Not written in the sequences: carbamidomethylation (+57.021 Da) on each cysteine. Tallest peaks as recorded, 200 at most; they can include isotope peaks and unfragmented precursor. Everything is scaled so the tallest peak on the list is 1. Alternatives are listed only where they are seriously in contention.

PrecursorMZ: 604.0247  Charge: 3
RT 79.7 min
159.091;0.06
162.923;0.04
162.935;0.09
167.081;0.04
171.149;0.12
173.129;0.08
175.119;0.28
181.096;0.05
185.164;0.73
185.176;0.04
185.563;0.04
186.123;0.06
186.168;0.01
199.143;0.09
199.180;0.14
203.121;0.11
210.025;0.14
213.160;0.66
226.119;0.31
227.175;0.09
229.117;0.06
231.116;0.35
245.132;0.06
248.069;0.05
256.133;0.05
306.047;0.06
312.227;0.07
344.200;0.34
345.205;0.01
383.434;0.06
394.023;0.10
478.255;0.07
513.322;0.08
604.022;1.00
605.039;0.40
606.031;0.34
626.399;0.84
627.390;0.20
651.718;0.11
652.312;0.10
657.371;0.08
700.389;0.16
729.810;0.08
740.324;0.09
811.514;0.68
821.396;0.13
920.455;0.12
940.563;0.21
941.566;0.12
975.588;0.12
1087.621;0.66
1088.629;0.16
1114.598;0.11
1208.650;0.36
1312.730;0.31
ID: VLVVSPQFEGKPLLQR (0.99)
Mods: none
Elemental formula: C84H140N22O22
Mass error: +0.6 ppm
Bonds covered: 9 of 15
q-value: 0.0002
Observed mass: 1809.052 Da
Order not fixed by the main ion series: V1-L2, P6-Q7, G10-K11, P12-Q15
Identified fragments:
y1 175.12
y5 626.40
y7 811.51
y8 940.56
y9 1087.62
y11 1312.73
y12++ 700.39
b2 213.16
b3 312.23
a2 185.16
parent+++ 604.02
int VV-CO 171.15
int GK 186.12
int VV 199.14
int LL-CO 199.18
int PQ 226.12
int LL 227.18
y8 isotope 941.57
y9 isotope 1088.63

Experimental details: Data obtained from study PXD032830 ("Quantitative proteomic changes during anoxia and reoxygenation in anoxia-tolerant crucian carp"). The peptides result from digestion with trypsin. Data acquired on Q Exactive.